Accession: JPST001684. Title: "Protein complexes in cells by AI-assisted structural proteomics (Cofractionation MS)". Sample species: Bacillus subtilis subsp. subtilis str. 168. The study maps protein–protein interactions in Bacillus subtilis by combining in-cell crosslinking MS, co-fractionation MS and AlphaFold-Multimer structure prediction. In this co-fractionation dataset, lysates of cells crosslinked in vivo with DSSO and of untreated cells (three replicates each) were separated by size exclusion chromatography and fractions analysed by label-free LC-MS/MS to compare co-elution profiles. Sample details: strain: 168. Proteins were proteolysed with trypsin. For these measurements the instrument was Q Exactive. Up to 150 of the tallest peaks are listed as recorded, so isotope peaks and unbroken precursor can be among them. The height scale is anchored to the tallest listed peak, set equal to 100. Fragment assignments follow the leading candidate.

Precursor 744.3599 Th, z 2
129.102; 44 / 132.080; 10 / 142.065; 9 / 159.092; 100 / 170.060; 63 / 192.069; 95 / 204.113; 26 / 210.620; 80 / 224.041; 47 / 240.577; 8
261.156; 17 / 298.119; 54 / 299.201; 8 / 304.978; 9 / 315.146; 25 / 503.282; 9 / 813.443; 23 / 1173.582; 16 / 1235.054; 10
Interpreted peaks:
| m/z | ion |
|---|---|
| 261.156 | y2 |
| 503.282 | y4 |
| 813.443 | y7 |
| 1173.582 | y11 |
| 315.146 | b2 |
| 129.102 | y1-H2O |
| 298.119 | b2-NH3 |
| 159.092 | imm W |
ID: WQEGSSPNVLENK
Confidence: very likely, 90%
Next best: none
Modified residues: none
Chemical formula: C64H98N18O23
Explained intensity: 44%
Cleavages seen: 4 of 12
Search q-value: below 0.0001
From protein: Benzaldehyde dehydrogenase YfmT (yfmT, O06478)
Protein positions: 16-28